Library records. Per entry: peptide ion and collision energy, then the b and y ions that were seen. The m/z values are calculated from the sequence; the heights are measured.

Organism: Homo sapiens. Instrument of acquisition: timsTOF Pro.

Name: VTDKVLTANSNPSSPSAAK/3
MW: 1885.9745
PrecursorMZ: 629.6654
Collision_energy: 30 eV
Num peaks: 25
272.160 29 b5++
372.698 39 y8++
414.745 36 b8++
429.719 28 y9++
444.245 16 b4
471.766 37 b9++
473.235 30 y10++
473.272 21 y5
515.282 53 b10++
543.314 22 b5
560.304 24 y6
565.775 45 y12++
616.299 19 y13++
647.336 26 y7
656.398 11 b6
744.389 100 y8
757.445 26 b7
828.483 9 b8
858.432 19 y9
942.525 18 b9
945.464 25 y10
1029.557 15 b10
1059.506 17 y11
1130.544 23 y12
1143.600 25 b11

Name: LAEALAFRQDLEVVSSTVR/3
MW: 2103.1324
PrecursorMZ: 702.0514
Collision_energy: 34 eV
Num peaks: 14
498.292 62 b5
549.299 23 y5
648.367 65 y6
694.878 100 y12++
716.398 23 b7
747.436 92 y7
768.412 53 y13++
803.931 83 y14++
860.473 11 y15++
876.479 47 y8
989.563 70 y9
996.031 62 y18++
1115.584 11 b10
1456.779 49 b13

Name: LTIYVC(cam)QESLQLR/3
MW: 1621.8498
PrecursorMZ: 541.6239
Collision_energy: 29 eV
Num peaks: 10
215.139 66 b2
416.262 60 y3
491.286 73 b4
517.258 94 y8++
529.346 32 y4
616.378 75 y5
745.420 100 y6
873.479 8 y7
1033.510 39 y8
1132.578 31 y9

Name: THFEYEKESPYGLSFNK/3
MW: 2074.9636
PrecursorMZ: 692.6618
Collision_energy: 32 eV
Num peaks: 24
239.114 93 b2
386.182 66 b3
408.224 56 y3
463.243 91 y8++
468.217 32 b7++
495.256 50 y4
515.225 42 b4
532.738 75 b8++
576.254 82 b9++
608.340 51 y5
624.780 57 b10++
665.362 73 y6
678.288 61 b5
706.312 51 b11++
791.365 40 b13++
807.331 21 b6
828.425 45 y7
834.881 58 b14++
845.902 40 y14++
919.436 100 y15++
925.478 53 y8
1012.510 24 y9
1141.552 28 y10
1151.500 31 b9

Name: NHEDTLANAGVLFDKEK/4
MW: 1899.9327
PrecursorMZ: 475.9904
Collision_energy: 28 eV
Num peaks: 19
252.109 57 b2
276.155 71 y2
299.117 66 b5++
381.152 61 b3
404.250 48 y3
496.179 76 b4
503.782 83 y9++
519.277 69 y4
560.803 100 y10++
597.226 67 b5
618.304 59 b12++
666.346 28 y5
710.310 20 b6
779.430 47 y6
878.498 39 y7
895.390 20 b8
935.520 66 y8
1006.557 53 y9
1625.792 7 b15

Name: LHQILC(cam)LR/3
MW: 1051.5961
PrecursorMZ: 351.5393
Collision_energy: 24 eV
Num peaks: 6
251.150 27 b2
288.203 41 y2
379.209 89 b3
448.234 100 y3
492.293 16 b4
561.318 58 y4

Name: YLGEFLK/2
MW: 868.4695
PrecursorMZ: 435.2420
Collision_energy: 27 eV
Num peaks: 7
260.197 100 y2
277.155 54 b2
407.265 54 y3
463.219 29 b4
536.308 63 y4
593.329 85 y5
706.413 80 y6

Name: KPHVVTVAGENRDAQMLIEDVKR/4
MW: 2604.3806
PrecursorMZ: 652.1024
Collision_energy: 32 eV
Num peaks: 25
226.155 36 b2
303.214 22 y2
380.222 51 y6++
402.282 43 y3
416.756 69 b8++
436.764 30 y7++
462.282 33 b4
517.309 20 y4
561.351 28 b5
601.832 45 y10++
646.352 65 y5
662.398 29 b6
759.436 29 y6
761.467 32 b7
794.417 29 y13++
801.921 100 b15++
832.504 33 b8
858.939 31 y14++
867.441 18 b16++
872.520 33 y7
887.449 40 y15++
922.968 40 y16++
923.983 34 b17++
1023.026 34 y18++
1072.560 47 y19++

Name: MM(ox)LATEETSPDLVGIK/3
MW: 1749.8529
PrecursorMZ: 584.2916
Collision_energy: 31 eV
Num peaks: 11
265.189 70 y5++
371.229 45 y7++
414.745 99 y8++
529.371 74 y5
564.252 88 b5
594.311 56 y11++
644.398 92 y6
680.354 71 y13++
741.451 100 y7
828.483 62 y8
929.530 50 y9

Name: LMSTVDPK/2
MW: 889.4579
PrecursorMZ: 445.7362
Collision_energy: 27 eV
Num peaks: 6
244.166 86 y2
359.193 100 y3
458.261 61 y4
559.309 64 y5
646.341 86 y6
777.381 68 y7

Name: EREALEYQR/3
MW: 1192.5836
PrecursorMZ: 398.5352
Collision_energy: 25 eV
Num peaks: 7
298.145 59 y4++
415.194 100 b3
466.241 84 y3
486.231 62 b4
595.283 71 y4
599.315 54 b5
728.357 22 b6

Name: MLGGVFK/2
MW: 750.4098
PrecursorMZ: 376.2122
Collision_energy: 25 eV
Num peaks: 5
294.181 93 y2
393.250 66 y3
450.271 41 y4
507.293 26 y5
620.377 100 y6